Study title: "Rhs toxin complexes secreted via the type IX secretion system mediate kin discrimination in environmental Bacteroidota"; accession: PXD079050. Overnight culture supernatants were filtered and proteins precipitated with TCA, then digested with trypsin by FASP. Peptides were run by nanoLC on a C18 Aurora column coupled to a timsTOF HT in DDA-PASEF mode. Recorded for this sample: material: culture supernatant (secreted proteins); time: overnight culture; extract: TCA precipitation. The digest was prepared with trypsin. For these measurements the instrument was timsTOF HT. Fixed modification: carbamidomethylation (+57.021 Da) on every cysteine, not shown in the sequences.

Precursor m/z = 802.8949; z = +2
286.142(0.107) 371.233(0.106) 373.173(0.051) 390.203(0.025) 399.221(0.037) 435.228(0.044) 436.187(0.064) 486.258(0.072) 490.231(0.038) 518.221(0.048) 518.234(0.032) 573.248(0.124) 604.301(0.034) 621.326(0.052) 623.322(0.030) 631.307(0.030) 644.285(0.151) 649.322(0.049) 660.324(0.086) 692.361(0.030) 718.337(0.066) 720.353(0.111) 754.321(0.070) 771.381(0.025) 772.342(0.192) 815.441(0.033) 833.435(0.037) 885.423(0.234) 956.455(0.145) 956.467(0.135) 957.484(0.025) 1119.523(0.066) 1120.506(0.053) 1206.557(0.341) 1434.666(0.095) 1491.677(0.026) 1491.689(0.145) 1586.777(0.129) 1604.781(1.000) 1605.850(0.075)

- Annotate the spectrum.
  - 436.187: y3 +CEK
- 573.248: y4 +H
- 644.285: y5 +A
- 772.342: y6 +Q
- 885.423: y7 +I
- 956.467: y8 +A
- 1119.523: y9 +Y
- 1206.557: y10 +S
- 660.324: y11(2+) +I
- 1434.666: y12 +D
- 1491.689: y13 +G
- 286.142: b3 +IGD
- 399.221: b4 +I
- 486.258: b5 +S
- 649.322: b6 +Y
- 720.353: b7 +A
- 833.435: b8 +I
- 754.321: y6-H2O
- 631.307: b6-H2O
- 815.441: b8-H2O
- 621.326: a6
- 692.361: a7
- 1604.781: parent
- 373.173: GDIS internal

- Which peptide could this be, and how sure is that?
  IGDISYAIQAHCEK - 99%

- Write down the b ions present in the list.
  b3, b4, b5, b6, b7 and b8.

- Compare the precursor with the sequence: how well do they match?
  The calculated m/z comes out at 802.8905, for an error of +5.5 ppm.

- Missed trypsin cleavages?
  No missed sites.